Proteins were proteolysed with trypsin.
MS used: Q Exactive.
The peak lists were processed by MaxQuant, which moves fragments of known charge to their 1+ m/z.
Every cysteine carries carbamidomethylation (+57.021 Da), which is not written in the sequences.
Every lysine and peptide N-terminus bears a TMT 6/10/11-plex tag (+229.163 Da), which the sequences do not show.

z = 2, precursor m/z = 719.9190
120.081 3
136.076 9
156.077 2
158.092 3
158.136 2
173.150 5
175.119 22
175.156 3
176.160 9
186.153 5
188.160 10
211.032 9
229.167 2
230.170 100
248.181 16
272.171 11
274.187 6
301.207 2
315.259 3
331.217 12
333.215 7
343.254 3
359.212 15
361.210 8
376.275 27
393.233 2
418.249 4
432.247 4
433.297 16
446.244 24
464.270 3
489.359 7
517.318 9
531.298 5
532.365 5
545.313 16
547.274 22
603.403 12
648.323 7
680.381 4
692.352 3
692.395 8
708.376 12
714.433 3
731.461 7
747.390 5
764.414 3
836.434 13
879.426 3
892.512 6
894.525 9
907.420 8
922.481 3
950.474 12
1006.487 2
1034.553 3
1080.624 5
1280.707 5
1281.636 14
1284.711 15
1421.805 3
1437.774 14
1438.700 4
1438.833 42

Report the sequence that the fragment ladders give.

From precursor m/z 719.9190 and charge 2+, the neutral mass comes to 1437.823 Da.

y-ion series, C-terminus onward, starting at 19.018 (water plus a proton):
y1 376.275: +357.257 = K(+229.16)
y2 489.359: +113.084 = L/I
y3 603.403: +114.044 = N
y4 731.461: +128.058 = Q
y5 894.525: +163.064 = Y
y? 1080.624: +186.099 = a gap that may be W, or S + V (this step gives no order)
MH+ exceeds the last y ion by 358.21, corresponding to E with the terminal +229.16

Stepping through the b ions from the N-terminus, beginning from a proton (1.007):
b1 359.212: +358.205 = E with the terminal +229.16
b2 446.244: +87.032 = S
b3 545.313: +99.069 = V
b4 708.376: +163.063 = Y
b5 836.434: +128.058 = Q
b6 950.474: +114.040 = N
How far from the last b ion to MH+ minus water? 470.35 = a gap that may be K(+229.16) + L/I (this step gives no order)

ESVYQNLK is the matched peptide, and its calculated mass is 1437.823 Da. Caveat: nothing in these steps tells L from I.

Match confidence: high
Labelled peaks: 230.170 [cleaved tag]; 1438.833 [parent]; 376.275 [y1]; 446.244 [b2]; 545.313 [b3]; 359.212 [b1]; 836.434 [b5]; 331.217 [a1]; 950.474 [b6]; 708.376 [b4]; 603.403 [y3]; 517.318 [a3]; 894.525 [y5]; 136.076 [Imm-Y]; 489.359 [y2]; 731.461 [y4]; 1080.624 [y7]; 418.249 [a2]; 680.381 [a4]; 922.481 [a6]; 714.433 [y4-NH3]